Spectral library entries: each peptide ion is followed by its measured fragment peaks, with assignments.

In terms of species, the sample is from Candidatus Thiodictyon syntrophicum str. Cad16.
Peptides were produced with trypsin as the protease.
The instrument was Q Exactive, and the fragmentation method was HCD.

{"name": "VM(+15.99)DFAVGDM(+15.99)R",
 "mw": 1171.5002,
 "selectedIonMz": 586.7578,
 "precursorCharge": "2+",
 "msms": [[120.081,26.4,"imm(F)"],[122.201,3.5],[122.588,3.4],[128.994,3.7],[136.076,6.9],[155.118,10.3],[158.093,4.9,"y1-NH3+"],[163.828,4.9],[166.086,100.0],[169.004,4.4],[175.119,11.5,"y1+"],[182.043,5.2],[183.113,11.2,"b2-CH4SO+"],[189.267,5.6],[207.115,6.3],[230.084,7.9],[233.131,8.3],[247.111,44.3,"b2+"],[258.156,70.6,"y2-CH4SO+"],[263.069,30.2,"int(M(+15.99)D)"],[298.139,9.5,"b3-CH4SO+"],[322.154,28.1,"y2+"],[362.137,53.1,"b3+"],[410.136,7.7,"int(M(+15.99)DF)"],[430.206,9.2,"y4-CH4SO+"],[445.203,6.4],[481.174,7.3,"int(M(+15.99)DFA)"],[494.203,51.8,"y4+"],[498.087,8.2],[529.273,36.8,"y5-CH4SO+"],[593.271,37.3,"y5+"],[600.311,31.4,"y6-CH4SO+"],[627.695,8.8],[646.054,6.9],[664.308,53.7,"y6+"],[747.379,25.5,"y7-CH4SO+"],[749.380,9.8],[811.374,36.6,"y7+"],[862.407,86.3,"y8-CH4SO+"],[912.448,15.5],[926.400,59.2,"y8+"]]}
Confidence: confident

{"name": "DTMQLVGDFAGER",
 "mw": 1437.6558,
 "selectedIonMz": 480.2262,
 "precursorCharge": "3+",
 "msms": [[120.077,4.8],[120.081,86.4,"imm(F)"],[124.136,2.7],[126.055,3.2],[127.050,3.1],[144.065,10.6],[149.074,5.4],[151.555,2.8],[153.363,2.8],[158.092,4.8,"y1-NH3+"],[173.055,3.6,"int(GD)"],[175.119,45.9,"y1+"],[178.997,3.6],[179.508,2.9],[180.449,3.3],[183.838,3.5],[187.071,4.6,"int(GE)"],[189.087,16.3,"a2+"],[203.452,3.7],[214.155,5.0],[217.082,16.8,"b2+"],[217.096,3.3],[229.680,4.2],[235.107,6.0],[260.106,41.6,"int(MQ)"],[294.263,4.1],[302.118,4.2],[304.161,4.4,"y2+"],[326.145,10.3],[330.112,31.7,"b3-H2O+"],[334.730,4.3],[335.412,4.0],[344.156,5.9,"y3-NH3+"],[357.176,4.9],[361.182,100.0,"y3+"],[371.355,4.4],[373.189,5.8,"int(MQL)"],[415.193,7.2,"y4-NH3+"],[432.220,86.8,"y4+"],[458.170,6.7,"b4-H2O+"],[462.358,5.6],[476.181,25.8,"b4+"],[498.017,4.6],[499.467,4.2],[521.431,4.8],[554.228,7.9],[561.275,6.4,"y5-H2O+"],[571.254,10.6,"b5-H2O+"],[572.238,6.1,"b5-NH3+"],[579.288,73.9,"y5+"],[589.266,28.1,"b5+"],[651.504,5.5],[694.313,9.2,"y6+"],[733.326,10.3,"y7-H2O+"],[751.337,73.6,"y7+"],[766.068,5.6],[850.407,10.1,"y8+"],[1081.765,6.4],[1170.125,6.1],[1357.424,6.4],[1397.356,6.2],[1452.842,6.1],[1487.037,6.5]]}
Confidence: confident